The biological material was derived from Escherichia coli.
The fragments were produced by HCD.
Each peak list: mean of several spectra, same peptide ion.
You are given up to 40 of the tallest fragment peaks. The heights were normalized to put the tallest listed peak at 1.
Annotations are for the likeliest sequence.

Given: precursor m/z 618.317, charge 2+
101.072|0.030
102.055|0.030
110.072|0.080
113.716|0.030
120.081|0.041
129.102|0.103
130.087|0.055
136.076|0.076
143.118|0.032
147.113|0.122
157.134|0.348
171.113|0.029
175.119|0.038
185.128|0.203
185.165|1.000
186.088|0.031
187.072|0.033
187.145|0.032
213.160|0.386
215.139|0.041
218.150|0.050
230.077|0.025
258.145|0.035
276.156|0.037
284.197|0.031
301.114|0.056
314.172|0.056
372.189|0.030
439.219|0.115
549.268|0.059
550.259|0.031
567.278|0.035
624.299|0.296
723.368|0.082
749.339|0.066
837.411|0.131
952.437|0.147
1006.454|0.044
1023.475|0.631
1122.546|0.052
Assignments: 101.07 is imm(Q) | 102.06 is imm(E) | 129.10 is y1-H2O | 130.09 is y1-NH3 | 136.08 is imm(Y) | 143.12 is int(VA-CO) | 147.11 is y1 | 171.11 is int(VA) | 185.17 is a2 | 186.09 is int(GQ) | 187.07 is int(AD) | 213.16 is b2 | 230.08 is int(DN) | 258.15 is y2-H2O | 276.16 is y2 | 284.20 is b3 | 301.11 is int(ADN) | 439.22 is y3 | 549.27 is y4-H2O | 567.28 is y4 | 624.30 is y5 | 723.37 is y6 | 837.41 is y7 | 952.44 is y8 | 1006.45 is y9-NH3 | 1023.48 is y9 | 1122.55 is y10
ID: LVADNVGQYEK - 99%
Elemental formula: C54H86N14O19; Monoisotopic mass: 1234.6194 Da; Intensity explained: 78%; Cleavages seen: 10 of 10; Residues whose order the peaks leave open: none